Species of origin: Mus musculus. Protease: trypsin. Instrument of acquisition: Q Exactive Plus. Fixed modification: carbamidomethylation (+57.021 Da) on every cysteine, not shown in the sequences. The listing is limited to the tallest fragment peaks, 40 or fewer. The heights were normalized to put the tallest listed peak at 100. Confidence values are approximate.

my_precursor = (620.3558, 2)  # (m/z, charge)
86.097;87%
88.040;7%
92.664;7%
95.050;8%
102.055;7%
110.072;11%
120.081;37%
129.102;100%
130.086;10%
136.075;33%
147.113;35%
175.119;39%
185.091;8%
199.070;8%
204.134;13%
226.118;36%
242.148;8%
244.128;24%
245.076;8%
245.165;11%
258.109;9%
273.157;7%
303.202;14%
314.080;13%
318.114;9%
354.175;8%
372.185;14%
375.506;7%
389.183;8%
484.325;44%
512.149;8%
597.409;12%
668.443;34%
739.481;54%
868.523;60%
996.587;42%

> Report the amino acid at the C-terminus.
It is arginine (R).

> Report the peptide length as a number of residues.
11 amino acid residues.

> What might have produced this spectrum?
1. DKQEAAIPLVR (confident, 99%)

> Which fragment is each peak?
immonium L/I	86.097
a1+	88.040
immonium E	102.055
y1+	175.119
b2-H2O+	226.118
b2+	244.128
QE internal	258.109
b3-H2O+	354.175
b3+	372.185
y4+	484.325
y5+	597.409
y6+	668.443
y7+	739.481
y8+	868.523
y9+	996.587

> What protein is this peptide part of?
Ras GTPase-activating protein 3 (Rasa3, Q60790), residues 330 to 340.

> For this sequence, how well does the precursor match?
We calculate m/z 620.3564, so the error is -1.0 ppm.